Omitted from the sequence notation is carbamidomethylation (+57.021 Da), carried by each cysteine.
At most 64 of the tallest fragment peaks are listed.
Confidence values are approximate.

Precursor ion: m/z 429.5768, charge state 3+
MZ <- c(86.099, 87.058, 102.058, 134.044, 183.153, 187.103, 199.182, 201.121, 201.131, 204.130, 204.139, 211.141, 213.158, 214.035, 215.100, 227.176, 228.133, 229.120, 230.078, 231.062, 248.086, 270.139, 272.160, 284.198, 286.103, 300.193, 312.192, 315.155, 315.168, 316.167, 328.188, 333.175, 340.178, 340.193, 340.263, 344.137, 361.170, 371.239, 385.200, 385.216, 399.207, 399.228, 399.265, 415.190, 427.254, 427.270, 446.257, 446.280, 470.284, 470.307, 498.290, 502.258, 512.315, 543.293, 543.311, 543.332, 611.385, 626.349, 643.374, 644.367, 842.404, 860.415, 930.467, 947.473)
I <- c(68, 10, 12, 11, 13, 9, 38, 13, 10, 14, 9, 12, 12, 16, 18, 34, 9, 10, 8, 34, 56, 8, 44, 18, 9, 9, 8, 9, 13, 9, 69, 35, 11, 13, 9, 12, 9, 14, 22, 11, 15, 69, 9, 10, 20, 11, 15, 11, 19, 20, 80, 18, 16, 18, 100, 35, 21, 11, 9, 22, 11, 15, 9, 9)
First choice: LLLSSETPIEGK
Confidence: 0.99
Not ruled out: nothing close
Mods: none; Chemical formula: C57H99N13O20; Error: -3.4 ppm; Matched intensity: 31%; Backbone bonds with an ion: 6 of 11; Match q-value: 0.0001; From protein: Adipocyte plasma membrane-associated protein (APMAP, Q9HDC9); Position in protein: 184-195
Matched peaks:
333.18 → y3
446.26 → y4
543.31 → y5
272.16 → y5 2+
644.37 → y6
947.47 → y9
227.18 → b2
340.26 → b3
643.37 → b6
315.17 → y3-H2O
626.35 → y6-H2O
199.18 → a2
312.19 → internal-TPI
86.10 → immonium L/I

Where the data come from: The sample was obtained from Homo sapiens. Digestion enzyme: trypsin. Instrument | TripleTOF 5600.